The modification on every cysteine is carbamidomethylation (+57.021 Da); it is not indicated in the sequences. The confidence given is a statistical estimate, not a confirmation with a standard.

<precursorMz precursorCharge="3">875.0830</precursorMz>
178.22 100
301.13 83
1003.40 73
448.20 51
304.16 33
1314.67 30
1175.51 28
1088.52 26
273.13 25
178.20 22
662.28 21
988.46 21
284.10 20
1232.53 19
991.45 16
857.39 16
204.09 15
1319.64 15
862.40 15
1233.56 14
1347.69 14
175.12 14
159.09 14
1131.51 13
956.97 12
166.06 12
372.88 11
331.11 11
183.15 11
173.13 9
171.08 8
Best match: YHFVTPLTSM[Oxidation]VVTKPEDNEDER (90%)
Mods: oxidation on M10; Theoretical neutral mass: 2622.2272 Da; Matched intensity: 49%; Backbone bonds with an ion: 9 of 21; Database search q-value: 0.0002; Residues the ladder does not order: Y1-H2, V4-T5, P6-V12, P15-D17, N18-D20
Peaks accounted for: 175.12 [y1]; 273.13 [a2]; 301.13 [b2]; 304.16 [y2]; 448.20 [b3]; 662.28 [y5]; 988.46 [y17²⁺]; 1003.40 [y8]; 1088.52 [y19²⁺]; 1131.51 [y9]; 1232.53 [y10]

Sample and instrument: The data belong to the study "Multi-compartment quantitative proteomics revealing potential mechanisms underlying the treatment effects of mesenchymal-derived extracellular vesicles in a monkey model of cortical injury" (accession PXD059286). Derived from Macaca mulatta. Sample conditions: material: depleted plasma; health: cortical injury of primary motor cortex; time: 14 days after injury (before second infusion). Digestion: trypsin. Instrument and fragmentation method: Orbitrap Fusion Lumos, HCD.